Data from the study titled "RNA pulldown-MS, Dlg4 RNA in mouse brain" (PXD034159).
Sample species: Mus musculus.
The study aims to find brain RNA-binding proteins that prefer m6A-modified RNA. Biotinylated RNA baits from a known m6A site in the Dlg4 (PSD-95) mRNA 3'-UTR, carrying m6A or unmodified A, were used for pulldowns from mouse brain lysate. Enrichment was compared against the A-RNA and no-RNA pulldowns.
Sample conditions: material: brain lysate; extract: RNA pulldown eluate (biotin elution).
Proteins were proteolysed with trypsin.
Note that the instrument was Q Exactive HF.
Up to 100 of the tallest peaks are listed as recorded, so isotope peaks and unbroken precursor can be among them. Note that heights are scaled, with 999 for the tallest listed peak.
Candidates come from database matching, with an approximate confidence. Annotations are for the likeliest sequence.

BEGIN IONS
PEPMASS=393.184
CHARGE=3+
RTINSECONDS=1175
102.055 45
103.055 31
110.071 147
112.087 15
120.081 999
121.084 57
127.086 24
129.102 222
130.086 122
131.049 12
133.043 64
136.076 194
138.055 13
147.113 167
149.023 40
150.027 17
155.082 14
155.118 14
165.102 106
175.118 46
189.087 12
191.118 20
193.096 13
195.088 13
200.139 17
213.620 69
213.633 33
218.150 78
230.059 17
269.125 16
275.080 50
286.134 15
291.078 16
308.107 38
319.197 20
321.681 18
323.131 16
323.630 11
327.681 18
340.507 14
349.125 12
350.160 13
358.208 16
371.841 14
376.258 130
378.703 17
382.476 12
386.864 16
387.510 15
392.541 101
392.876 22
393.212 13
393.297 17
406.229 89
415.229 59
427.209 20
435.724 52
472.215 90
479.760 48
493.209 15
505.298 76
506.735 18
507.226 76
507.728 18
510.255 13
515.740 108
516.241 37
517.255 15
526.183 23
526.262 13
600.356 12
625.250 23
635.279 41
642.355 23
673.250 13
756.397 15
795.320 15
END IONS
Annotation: {"110.071": "imm. H", "120.081": "imm. F", "121.084": "imm. F 13C", "129.102": "y1-H2O", "130.086": "y1-NH3", "133.043": "imm. C(cam)", "147.113": "y1", "189.087": "internal ST", "200.139": "y2-H2O", "218.150": "y2", "275.080": "internal C[Carbamidomethyl]N", "308.107": "b2", "319.197": "y3", "321.681": "y6(2+)", "378.703": "y7(2+)", "387.510": "precursor-NH3(3+)", "406.229": "y4", "427.209": "y8-NH3(2+)", "435.724": "y8(2+)", "505.298": "y5", "506.735": "y9-H2O(2+)", "507.226": "y9-NH3(2+)", "507.728": "y9-NH3(2+) 13C", "515.740": "y9(2+)", "516.241": "y9(2+) 13C", "526.183": "internal C[Carbamidomethyl]NNH", "642.355": "y6", "673.250": "b5", "756.397": "y7"}
Best match: FC[Carbamidomethyl]NNHVSTAK
Assignment confidence: 99%
Calculated monoisotopic mass: 1176.5346 Da
Explained intensity: 63%
Protein match: Phospholipid-transporting ATPase IA (Atp8a1, P70704)
Position in protein: 49-58
Measured neutral mass: 1176.530 Da
Order taken from the database: none
Another precursor seems to contribute: GREEYEGPNK/3 at m/z 393.52, with y3 358.208, y4 415.229, b4 472.215, b5 635.279